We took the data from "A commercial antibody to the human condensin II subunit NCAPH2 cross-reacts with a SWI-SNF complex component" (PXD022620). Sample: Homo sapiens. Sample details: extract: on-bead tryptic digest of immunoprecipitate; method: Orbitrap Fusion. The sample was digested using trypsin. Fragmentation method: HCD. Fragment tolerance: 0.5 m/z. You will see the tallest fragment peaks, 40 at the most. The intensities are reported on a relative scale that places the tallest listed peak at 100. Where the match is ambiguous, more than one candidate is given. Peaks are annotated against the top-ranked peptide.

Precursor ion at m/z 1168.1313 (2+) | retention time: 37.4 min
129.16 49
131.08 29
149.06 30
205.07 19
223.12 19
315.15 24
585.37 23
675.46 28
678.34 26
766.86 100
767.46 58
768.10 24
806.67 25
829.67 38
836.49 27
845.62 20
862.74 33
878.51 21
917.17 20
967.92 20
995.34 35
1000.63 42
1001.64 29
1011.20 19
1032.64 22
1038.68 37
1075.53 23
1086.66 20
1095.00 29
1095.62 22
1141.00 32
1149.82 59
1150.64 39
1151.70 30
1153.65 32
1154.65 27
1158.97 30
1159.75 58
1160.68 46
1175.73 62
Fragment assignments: 678.34 = y6 | 878.51 = y8 +SI | 1175.73 = y11 +PSI | 917.17 = y17++ | 967.92 = y18++ +T | 1011.20 = y19++ +S | 1075.53 = y21++ +GA | 315.15 = b3 +WGA | 675.46 = b7 | 1032.64 = b10 +TQK | 829.67 = b16++ | 995.34 = b19++ +TTE | 1038.68 = b20++ +S | 129.16 = y1-H2O | 1158.97 = precursor-H2O++
Proposed sequence: WGASTATTQKKPSISITTESLK
Chance of being right: 99%
Error: +2.1 ppm
Matched intensity: 34%
Backbone bonds with an ion: 11 of 21
Protein: Apoptotic chromatin condensation inducer in the nucleus (ACIN1, Q9UKV3)
Organism: Homo sapiens
Precursor neutral mass: 2334.248 Da
Stretches of unproven order: G2-A3, A6-T7, T8-K10, P12-I14, S15-I16, T17-E19, L21-K22